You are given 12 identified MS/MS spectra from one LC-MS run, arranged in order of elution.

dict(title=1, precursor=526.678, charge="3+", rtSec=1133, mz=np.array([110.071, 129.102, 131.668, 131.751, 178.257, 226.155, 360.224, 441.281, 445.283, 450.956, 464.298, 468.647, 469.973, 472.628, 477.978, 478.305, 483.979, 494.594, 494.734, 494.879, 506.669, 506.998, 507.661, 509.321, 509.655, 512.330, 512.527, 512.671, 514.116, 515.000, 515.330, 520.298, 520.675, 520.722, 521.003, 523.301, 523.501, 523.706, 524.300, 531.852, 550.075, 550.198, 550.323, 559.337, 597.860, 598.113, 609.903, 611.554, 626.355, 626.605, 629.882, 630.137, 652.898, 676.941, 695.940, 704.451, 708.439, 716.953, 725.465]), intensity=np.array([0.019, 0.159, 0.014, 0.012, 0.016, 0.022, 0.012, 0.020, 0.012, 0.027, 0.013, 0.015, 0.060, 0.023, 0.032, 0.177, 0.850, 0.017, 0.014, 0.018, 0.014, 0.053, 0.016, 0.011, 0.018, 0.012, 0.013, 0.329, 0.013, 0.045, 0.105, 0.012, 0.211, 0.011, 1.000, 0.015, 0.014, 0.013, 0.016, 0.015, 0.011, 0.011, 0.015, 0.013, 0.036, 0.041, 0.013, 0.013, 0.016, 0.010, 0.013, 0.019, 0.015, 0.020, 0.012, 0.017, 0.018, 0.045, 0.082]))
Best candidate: KPAIRRLARRGGVK
Chance of being right: 0.90
Elemental formula: C68H128N28O15
Monoisotopic mass: 1577.0114 Da
Explained intensity: 63%
Assignments:
  360.224 y4+
  676.941 y12++
  725.465 y13++
  483.979 y13+++
  226.155 b2+
  531.852 b9++
  609.903 b10++
  129.102 y1-H2O+
  716.953 y13-NH3++
  520.675 prec-H2O+++
  521.003 prec-NH3+++

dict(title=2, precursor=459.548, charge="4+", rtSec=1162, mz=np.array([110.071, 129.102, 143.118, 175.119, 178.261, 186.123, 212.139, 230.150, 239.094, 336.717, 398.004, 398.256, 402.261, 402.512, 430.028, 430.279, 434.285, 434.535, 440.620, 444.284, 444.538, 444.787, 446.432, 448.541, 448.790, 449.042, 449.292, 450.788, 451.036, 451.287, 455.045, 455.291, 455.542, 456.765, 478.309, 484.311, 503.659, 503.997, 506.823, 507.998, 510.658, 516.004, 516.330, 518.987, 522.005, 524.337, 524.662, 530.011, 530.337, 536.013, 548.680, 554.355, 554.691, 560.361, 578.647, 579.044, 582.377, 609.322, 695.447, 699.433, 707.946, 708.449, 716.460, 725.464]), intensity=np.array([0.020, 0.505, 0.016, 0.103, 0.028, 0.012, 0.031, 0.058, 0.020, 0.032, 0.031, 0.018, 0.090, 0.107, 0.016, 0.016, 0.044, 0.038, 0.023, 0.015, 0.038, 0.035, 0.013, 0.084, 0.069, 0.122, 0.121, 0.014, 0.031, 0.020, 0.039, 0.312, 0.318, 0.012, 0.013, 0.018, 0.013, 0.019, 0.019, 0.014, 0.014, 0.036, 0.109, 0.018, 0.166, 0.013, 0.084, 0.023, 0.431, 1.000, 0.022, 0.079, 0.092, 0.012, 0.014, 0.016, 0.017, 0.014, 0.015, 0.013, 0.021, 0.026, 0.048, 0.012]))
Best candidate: TKPAIRRLARRGGVKR
Chance of being right: 0.90
Elemental formula: C78H147N33O18
Monoisotopic mass: 1834.1602 Da
Explained intensity: 51%
Assignments:
  175.119 y1+
  336.717 y6++
  506.823 y9++
  503.659 y13+++
  536.013 y14+++
  402.261 y14++++
  434.285 y15++++
  230.150 b2+
  582.377 b10++
  440.620 b11+++
  554.355 b15+++
  212.139 b2-H2O+
  708.449 b13-H2O++
  455.045 prec-H2O++++
  455.291 prec-NH3++++
  402.512 y14++++ 13C
  434.535 y15++++ 13C
  455.542 prec-NH3++++ 13C
  503.997 y13+++ 13C
  554.691 b15+++ 13C

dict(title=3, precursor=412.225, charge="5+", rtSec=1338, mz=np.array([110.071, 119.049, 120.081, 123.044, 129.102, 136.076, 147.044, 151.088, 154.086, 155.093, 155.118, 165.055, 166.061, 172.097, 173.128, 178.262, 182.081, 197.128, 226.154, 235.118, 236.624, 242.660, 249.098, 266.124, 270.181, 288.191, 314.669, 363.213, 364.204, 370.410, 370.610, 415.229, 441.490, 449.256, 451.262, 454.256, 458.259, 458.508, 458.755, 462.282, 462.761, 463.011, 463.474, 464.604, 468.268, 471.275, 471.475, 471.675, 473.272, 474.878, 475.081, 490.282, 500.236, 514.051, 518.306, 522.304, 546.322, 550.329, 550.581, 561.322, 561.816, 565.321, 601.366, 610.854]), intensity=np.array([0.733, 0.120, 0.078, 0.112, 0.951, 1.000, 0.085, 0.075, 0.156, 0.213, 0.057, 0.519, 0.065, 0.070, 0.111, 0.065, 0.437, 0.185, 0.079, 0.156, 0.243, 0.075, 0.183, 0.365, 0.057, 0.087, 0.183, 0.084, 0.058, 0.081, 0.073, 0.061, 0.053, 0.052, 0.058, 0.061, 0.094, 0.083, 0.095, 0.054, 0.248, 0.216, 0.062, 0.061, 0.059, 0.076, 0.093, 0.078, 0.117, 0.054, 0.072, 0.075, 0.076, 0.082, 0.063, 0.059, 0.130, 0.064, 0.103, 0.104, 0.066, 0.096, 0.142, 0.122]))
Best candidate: HQPHKVTQYKKGKDSLY
Chance of being right: 0.90
Elemental formula: C93H145N27O26
Monoisotopic mass: 2056.0854 Da
Explained intensity: 33%
Assignments:
  182.081 y1+
  266.124 b2+
  500.236 b4+
  314.669 b5++
  364.204 b6++
  249.098 b2-NH3+
  363.213 internal PHK
  462.282 internal PHKV
  110.071 imm(H)
  136.076 imm(Y)

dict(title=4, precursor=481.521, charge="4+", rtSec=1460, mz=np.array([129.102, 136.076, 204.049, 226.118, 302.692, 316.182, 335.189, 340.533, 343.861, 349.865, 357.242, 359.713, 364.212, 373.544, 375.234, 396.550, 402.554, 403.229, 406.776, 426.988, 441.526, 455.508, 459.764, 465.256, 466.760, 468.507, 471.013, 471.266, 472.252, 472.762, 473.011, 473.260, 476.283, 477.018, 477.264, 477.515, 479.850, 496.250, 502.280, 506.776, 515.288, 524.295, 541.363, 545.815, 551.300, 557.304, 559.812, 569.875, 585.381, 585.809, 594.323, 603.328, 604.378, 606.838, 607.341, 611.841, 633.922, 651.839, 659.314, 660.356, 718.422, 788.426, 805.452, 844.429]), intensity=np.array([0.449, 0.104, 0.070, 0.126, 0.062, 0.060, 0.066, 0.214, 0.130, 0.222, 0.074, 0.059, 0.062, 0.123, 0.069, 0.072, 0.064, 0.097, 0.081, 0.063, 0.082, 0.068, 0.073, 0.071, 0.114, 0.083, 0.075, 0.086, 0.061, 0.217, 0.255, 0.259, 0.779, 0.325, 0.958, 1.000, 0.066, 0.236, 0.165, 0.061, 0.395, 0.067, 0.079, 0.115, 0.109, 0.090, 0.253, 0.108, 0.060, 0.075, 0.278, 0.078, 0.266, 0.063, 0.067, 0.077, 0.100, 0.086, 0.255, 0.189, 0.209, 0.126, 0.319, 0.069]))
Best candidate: RRRLSYNTASNKTRLS
Chance of being right: 0.90
Elemental formula: C79H139N31O25
Monoisotopic mass: 1922.0558 Da
Explained intensity: 57%
Assignments:
  375.234 y3+
  476.283 y4+
  604.378 y5+
  302.692 y5++
  718.422 y6+
  359.713 y6++
  805.452 y7+
  403.229 y7++
  316.182 b7+++
  524.295 b8++
  349.865 b8+++
  559.812 b9++
  373.544 b9+++
  603.328 b10++
  402.554 b10+++
  788.426 y7-NH3+
  465.256 b7-NH3++
  515.288 b8-H2O++
  551.300 b9-NH3++
  594.323 b10-H2O++
  651.839 b11-NH3++
  477.018 prec-H2O++++
  477.264 prec-NH3++++
  136.076 imm(Y)
  477.515 prec-NH3++++ 13C
Probable second peptide in the scan: AKRTKKVGIVGKYGTRY [z=4] - y4+ 496.250, b5+ 585.381, y5+ 659.314, y7+ 844.429

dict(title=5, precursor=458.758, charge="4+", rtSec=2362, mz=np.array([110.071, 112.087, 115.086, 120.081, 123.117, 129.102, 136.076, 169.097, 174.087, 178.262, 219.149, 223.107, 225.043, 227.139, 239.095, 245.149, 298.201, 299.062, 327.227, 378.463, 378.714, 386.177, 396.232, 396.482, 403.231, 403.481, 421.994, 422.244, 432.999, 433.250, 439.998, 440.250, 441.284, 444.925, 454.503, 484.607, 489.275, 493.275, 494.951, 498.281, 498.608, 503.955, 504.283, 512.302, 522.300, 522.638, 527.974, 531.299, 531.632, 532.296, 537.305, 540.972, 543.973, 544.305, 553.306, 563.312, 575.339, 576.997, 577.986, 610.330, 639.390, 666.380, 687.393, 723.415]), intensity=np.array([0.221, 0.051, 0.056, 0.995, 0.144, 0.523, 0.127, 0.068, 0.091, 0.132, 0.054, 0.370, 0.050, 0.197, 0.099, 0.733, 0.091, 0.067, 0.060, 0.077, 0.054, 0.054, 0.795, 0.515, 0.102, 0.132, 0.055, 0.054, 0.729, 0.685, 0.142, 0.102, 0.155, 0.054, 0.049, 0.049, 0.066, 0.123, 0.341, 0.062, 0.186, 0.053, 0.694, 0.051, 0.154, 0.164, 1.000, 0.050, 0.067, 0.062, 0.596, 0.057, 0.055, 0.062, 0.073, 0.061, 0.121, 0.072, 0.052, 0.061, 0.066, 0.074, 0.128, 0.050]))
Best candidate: (+42.01)-SRQVVRSSKFRHVFG
Chance of being right: 0.85
Elemental formula: C81H130N28O21
Monoisotopic mass: 1830.9965 Da
Explained intensity: 25%
Assignments:
  223.107 y2+
  489.275 y8++
  687.393 b11++
  504.283 b12+++
  537.305 b13+++
  454.503 prec-NH3++++
  110.071 imm(H)
  112.087 imm(R-NH3)
  120.081 imm(F)

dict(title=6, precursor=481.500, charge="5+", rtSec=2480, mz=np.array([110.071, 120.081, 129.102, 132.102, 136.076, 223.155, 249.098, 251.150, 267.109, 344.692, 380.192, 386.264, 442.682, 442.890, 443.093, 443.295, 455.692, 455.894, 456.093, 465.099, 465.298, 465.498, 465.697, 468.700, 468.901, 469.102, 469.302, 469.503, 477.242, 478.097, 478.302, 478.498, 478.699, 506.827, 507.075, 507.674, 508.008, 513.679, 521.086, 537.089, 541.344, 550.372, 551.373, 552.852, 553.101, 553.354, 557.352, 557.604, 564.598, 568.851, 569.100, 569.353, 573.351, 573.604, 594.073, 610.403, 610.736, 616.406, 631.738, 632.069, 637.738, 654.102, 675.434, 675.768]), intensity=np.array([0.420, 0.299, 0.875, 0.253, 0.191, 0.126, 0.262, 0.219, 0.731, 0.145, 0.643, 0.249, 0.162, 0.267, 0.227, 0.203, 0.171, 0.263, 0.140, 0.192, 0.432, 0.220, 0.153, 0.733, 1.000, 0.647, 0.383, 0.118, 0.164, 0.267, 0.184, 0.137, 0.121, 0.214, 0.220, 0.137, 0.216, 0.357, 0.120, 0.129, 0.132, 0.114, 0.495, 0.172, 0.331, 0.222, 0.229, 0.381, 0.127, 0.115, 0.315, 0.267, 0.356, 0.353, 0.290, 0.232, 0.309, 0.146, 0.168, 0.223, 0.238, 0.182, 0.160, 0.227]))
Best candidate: (+42.01)-SHLPM(+15.99)KLLRKKIEKRNLKL
Chance of being right: 0.90
Elemental formula: C108H195N33O26S
Monoisotopic mass: 2402.4672 Da
Explained intensity: 47%
Assignments:
  132.102 y1+
  386.264 y6++
  513.679 y12+++
  551.373 y13+++
  594.073 y14+++
  675.434 y16+++
  455.692 y18^5
  267.109 b2+
  380.192 b3+
  477.242 b4+
  249.098 b2-H2O+
  468.700 prec-CH4SO^5
  478.097 prec-NH3^5
  110.071 imm(H)
  455.894 y18^5 13C
  456.093 y18^5 13C2
  468.901 prec-CH4SO^5 13C
  469.102 prec-CH4SO^5 13C2
  469.302 prec-CH4SO^5 13C3
  478.302 prec-NH3^5 13C
  478.498 prec-NH3^5 13C2
  478.699 prec-NH3^5 13C3
  675.768 y16+++ 13C

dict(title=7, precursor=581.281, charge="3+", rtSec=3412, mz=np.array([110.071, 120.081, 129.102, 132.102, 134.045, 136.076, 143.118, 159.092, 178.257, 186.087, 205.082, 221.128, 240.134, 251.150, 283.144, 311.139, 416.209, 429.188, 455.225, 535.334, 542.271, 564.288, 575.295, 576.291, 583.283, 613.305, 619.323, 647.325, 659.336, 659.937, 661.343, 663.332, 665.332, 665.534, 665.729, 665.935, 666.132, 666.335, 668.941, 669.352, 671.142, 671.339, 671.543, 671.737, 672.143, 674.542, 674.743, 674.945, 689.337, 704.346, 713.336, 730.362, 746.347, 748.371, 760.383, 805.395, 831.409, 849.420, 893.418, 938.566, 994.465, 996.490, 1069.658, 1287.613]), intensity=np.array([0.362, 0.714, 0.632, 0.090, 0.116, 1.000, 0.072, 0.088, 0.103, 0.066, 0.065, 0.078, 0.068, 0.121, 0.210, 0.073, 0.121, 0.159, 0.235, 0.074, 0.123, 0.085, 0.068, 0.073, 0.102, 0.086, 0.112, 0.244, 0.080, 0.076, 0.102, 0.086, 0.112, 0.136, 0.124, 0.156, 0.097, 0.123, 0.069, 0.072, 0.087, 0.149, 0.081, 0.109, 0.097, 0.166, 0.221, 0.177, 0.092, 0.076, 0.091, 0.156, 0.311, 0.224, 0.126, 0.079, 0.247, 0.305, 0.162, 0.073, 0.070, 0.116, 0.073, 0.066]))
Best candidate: ANSRFATTFYQHLAD
Chance of being right: 0.99
Elemental formula: C78H112N22O24
Monoisotopic mass: 1740.8220 Da
Explained intensity: 56%
Assignments:
  134.045 y1+
  205.082 y2+
  455.225 y4+
  583.283 y5+
  746.347 y6+
  893.418 y7+
  994.465 y8+
  186.087 b2+
  576.291 b5+
  647.325 b6+
  748.371 b7+
  849.420 b8+
  996.490 b9+
  1287.613 b11+
  283.144 y5-H2O++
  730.362 b7-H2O+
  831.409 b8-H2O+
  416.209 b8-H2O++
  760.383 b13-H2O++
  251.150 internal HL
  311.139 internal FY
  429.188 internal YQH
  542.271 internal YQHL
  110.071 imm(H)
  120.081 imm(F)
  136.076 imm(Y)

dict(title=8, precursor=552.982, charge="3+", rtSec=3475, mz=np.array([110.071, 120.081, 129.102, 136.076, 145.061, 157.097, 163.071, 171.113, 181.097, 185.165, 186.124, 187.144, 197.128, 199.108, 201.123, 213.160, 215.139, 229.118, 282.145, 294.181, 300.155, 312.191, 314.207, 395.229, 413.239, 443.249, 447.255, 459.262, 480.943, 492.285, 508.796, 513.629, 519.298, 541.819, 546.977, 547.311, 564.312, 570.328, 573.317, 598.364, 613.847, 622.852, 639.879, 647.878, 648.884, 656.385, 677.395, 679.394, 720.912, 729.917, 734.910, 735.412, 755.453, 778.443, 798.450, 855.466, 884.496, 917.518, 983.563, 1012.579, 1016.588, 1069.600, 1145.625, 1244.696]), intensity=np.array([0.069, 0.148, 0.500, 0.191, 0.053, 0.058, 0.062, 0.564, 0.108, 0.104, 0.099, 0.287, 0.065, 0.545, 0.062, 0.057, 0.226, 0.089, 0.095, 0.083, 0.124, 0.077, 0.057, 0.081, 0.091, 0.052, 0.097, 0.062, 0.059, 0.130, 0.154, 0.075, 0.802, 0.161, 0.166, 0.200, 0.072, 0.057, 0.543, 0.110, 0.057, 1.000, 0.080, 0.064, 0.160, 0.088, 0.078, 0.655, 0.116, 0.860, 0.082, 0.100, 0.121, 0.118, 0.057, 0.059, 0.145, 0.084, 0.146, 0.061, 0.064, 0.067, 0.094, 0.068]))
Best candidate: TPTLVEVSRNLGKVGS
Chance of being right: 0.99
Elemental formula: C71H125N21O24
Monoisotopic mass: 1655.9206 Da
Explained intensity: 80%
Assignments:
  163.071 y2+
  447.255 y5+
  917.518 y9+
  459.262 y9++
  1016.588 y10+
  508.796 y10++
  1145.625 y11+
  573.317 y11++
  1244.696 y12+
  622.852 y12++
  679.394 y13++
  729.917 y14++
  778.443 y15++
  519.298 y15+++
  199.108 b2+
  300.155 b3+
  413.239 b4+
  492.285 b9++
  145.061 y2-H2O+
  564.312 y11-H2O++
  613.847 y12-H2O++
  720.912 y14-H2O++
  181.097 b2-H2O+
  282.145 b3-H2O+
  395.229 b4-H2O+
  171.113 a2+
  546.977 prec-H2O+++
  547.311 prec-NH3+++
  129.102 internal VG-CO
  157.097 internal VG
  185.165 internal LV-CO
  186.124 internal GK
  187.144 internal TL-CO
  197.128 internal TL-H2O
  201.123 internal VE-CO
  213.160 internal LV
  215.139 internal TL
  229.118 internal VE
  294.181 internal PTL-H2O
  312.191 internal PTL
  314.207 internal TLV
  443.249 internal TLVE

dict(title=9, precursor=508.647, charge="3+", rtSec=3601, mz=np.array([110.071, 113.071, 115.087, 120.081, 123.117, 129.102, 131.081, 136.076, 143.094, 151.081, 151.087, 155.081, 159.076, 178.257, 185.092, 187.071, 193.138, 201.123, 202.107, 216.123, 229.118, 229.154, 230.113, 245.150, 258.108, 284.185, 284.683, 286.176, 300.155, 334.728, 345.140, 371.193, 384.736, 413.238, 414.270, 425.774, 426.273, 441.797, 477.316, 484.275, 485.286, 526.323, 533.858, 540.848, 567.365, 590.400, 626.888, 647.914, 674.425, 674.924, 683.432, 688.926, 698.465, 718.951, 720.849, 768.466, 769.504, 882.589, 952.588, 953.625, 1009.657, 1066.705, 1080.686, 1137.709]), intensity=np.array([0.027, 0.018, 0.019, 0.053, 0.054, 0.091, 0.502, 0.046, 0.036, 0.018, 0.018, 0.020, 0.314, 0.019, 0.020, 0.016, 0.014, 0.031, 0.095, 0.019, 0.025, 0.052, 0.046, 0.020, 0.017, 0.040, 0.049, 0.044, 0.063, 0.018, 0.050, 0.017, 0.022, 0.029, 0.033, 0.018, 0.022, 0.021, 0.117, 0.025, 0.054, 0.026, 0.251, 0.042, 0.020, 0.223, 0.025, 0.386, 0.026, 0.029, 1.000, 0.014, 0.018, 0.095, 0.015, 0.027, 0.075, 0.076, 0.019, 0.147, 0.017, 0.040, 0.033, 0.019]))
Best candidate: SAADIIALARKKGPL
Chance of being right: 0.99
Elemental formula: C68H122N20O19
Monoisotopic mass: 1522.9195 Da
Explained intensity: 78%
Assignments:
  229.154 y2+
  286.176 y3+
  414.270 y4+
  698.465 y6+
  769.504 y7+
  882.589 y8+
  441.797 y8++
  953.625 y9+
  477.316 y9++
  1066.705 y10+
  533.858 y10++
  590.400 y11++
  647.914 y12++
  683.432 y13++
  718.951 y14++
  159.076 b2+
  230.113 b3+
  345.140 b4+
  674.425 y13-H2O++
  674.924 y13-NH3++
  131.081 a2+
  155.081 internal GP
  187.071 internal AD
  201.123 internal DI-CO
  229.118 internal DI
  258.108 internal AAD
  300.155 internal ADI
  371.193 internal AADI
  413.238 internal ADII

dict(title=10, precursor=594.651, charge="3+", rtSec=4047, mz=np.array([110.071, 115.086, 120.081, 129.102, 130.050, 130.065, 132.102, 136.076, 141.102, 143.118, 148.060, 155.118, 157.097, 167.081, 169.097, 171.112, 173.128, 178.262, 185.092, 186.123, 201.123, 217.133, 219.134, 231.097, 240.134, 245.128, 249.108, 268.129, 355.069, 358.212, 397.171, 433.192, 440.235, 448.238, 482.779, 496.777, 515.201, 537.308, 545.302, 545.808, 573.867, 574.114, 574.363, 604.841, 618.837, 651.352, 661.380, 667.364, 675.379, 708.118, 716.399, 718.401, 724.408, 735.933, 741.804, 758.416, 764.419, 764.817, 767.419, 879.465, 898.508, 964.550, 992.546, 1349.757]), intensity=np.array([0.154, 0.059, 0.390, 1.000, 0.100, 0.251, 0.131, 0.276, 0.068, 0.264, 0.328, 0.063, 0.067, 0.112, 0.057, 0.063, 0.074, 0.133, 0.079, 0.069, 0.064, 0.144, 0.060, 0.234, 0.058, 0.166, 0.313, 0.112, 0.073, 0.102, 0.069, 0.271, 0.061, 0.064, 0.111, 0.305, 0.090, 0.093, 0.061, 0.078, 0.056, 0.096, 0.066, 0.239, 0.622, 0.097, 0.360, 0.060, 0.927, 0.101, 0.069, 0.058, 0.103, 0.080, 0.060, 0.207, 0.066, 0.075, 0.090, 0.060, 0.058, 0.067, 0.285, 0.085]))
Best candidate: FRKFHYLPFLPSTE
Chance of being right: 0.99
Elemental formula: C88H124N20O20
Monoisotopic mass: 1780.9301 Da
Explained intensity: 55%
Assignments:
  148.060 y1+
  249.108 y2+
  433.192 y4+
  716.399 b5+
  879.465 b6+
  440.235 b6++
  992.546 b7+
  496.777 b7++
  545.302 b8++
  618.837 b9++
  1349.757 b10+
  675.379 b10++
  767.419 b12++
  130.050 y1-H2O+
  231.097 y2-H2O+
  758.416 b12-H2O++
  964.550 a7+
  157.097 internal PS-CO
  167.081 internal PS-H2O
  185.092 internal PS
  217.133 internal PF-CO
  245.128 internal PF
  358.212 internal LPF
  110.071 imm(H)
  120.081 imm(F)
  136.076 imm(Y)
  545.808 b8++ 13C

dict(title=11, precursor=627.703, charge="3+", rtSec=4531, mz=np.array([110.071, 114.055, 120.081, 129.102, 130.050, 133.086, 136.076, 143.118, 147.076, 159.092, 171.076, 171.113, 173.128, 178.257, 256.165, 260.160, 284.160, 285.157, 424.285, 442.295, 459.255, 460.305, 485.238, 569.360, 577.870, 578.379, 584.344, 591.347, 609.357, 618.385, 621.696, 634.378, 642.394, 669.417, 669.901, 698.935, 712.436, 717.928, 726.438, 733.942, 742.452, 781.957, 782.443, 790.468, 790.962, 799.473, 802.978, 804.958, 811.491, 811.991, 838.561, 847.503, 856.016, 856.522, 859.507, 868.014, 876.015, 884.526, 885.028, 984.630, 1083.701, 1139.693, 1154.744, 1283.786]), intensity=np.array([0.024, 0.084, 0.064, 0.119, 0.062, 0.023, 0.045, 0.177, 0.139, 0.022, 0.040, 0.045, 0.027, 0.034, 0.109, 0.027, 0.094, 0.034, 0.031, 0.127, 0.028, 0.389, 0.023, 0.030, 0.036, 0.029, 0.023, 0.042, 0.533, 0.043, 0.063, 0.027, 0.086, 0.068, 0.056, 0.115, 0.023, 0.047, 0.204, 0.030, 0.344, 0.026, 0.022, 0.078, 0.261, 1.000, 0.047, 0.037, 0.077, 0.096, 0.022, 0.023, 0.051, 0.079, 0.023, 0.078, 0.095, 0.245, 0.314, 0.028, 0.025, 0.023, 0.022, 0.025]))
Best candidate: (+42.01)-AGLNSLEAVKRKIQALQ
Chance of being right: 0.99
Elemental formula: C82H145N25O25
Monoisotopic mass: 1880.0843 Da
Explained intensity: 62%
Assignments:
  147.076 y1+
  260.160 y2+
  459.255 y4+
  984.630 y8+
  1083.701 y9+
  1154.744 y10+
  577.870 y10++
  1283.786 y11+
  642.394 y11++
  698.935 y12++
  742.452 y13++
  799.473 y14++
  856.016 y15++
  884.526 y16++
  114.055 b1+
  171.076 b2+
  284.160 b3+
  485.238 b5+
  868.014 b16++
  130.050 y1-NH3+
  569.360 y10-NH3++
  733.942 y13-NH3++
  790.468 y14-H2O++
  790.962 y14-NH3++
  847.503 y15-NH3++
  876.015 y16-NH3++
  859.507 b16-NH3++
  256.165 a3+
  621.696 prec-H2O+++
  143.118 internal GL-CO
  171.113 internal GL
  285.157 internal GLN
  856.522 y15++ 13C
  885.028 y16++ 13C

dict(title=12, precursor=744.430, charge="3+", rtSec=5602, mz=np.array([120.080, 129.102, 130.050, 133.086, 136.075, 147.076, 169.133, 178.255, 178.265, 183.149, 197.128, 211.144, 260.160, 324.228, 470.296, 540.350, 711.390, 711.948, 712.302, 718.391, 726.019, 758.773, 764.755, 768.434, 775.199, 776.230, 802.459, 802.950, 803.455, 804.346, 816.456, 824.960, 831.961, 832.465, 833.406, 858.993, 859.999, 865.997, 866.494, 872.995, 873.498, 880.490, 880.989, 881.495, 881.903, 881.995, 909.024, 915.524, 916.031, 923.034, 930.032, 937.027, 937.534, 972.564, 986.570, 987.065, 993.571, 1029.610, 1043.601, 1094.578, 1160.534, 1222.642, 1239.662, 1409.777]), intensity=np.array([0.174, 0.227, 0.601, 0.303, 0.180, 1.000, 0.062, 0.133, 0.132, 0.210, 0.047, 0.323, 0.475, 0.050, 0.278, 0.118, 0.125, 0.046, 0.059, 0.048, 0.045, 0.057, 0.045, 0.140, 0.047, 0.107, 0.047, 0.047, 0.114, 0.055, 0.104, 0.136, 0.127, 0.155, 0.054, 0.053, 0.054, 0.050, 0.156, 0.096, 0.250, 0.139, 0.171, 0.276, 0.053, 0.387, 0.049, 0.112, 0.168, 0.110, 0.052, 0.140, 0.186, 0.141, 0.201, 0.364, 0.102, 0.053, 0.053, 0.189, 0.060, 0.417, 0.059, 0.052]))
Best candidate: VGPVDEVRELQKAIGAVPLIQ
Chance of being right: 0.90
Elemental formula: C100H171N27O30
Monoisotopic mass: 2230.2685 Da
Explained intensity: 55%
Assignments:
  147.076 y1+
  260.160 y2+
  470.296 y4+
  1094.578 b10+
  1222.642 b11+
  711.390 b13++
  831.961 b16++
  881.495 b17++
  986.570 b19++
  130.050 y1-NH3+
  129.102 a2+
  169.133 internal PV-CO
  183.149 internal PL-CO
  197.128 internal PV
  211.144 internal PL
  324.228 internal PLI
  832.465 b16++ 13C
  881.995 b17++ 13C
  987.065 b19++ 13C

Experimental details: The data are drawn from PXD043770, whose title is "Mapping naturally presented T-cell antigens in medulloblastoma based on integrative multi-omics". The sample derives from Homo sapiens. Experimental condition: material: brain tumor tissue; clinical group: medulloblastoma; extract: HLA class II immunoprecipitation (Tü39 and L243). Digestion protocol: none (no protease). Instrument: Orbitrap Fusion Lumos (fragmentation by HCD).